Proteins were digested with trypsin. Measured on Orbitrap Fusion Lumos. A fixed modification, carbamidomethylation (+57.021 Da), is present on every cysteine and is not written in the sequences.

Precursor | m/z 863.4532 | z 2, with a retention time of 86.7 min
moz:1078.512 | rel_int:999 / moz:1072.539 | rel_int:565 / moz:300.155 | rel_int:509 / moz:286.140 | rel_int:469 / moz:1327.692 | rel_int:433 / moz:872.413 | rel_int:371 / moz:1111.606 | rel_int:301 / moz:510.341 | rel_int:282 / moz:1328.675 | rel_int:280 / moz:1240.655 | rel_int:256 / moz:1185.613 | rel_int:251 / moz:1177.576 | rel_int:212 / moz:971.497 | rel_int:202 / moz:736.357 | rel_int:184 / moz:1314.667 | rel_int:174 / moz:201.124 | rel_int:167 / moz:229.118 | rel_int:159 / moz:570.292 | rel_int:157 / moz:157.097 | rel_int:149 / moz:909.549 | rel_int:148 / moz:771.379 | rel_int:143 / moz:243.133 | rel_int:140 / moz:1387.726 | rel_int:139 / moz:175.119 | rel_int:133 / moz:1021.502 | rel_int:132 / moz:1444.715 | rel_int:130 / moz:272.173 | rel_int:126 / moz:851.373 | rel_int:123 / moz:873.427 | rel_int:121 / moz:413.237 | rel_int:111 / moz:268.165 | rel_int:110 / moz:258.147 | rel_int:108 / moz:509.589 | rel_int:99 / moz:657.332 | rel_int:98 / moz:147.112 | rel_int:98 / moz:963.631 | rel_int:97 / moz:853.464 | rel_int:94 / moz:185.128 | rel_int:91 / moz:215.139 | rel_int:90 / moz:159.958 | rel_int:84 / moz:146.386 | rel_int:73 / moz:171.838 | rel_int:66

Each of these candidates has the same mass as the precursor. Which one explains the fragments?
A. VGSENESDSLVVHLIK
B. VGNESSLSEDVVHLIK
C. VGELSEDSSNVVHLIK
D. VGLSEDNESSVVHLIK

The answer is C, VGELSEDSSNVVHLIK. Counting the matched b and y ions gives 3 for A, 3 for B, 8 for C and 4 for D.

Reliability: high, 99%
Peaks accounted for: 147.112 is y_1 | 157.097 is b_2 | 258.147 is a_3 | 286.140 is b_3 | 300.155 is int GEL | 510.341 is y_4 | 909.549 is y_8 | 1111.606 is y_10 | 1240.655 is y_11 | 1327.692 is y_12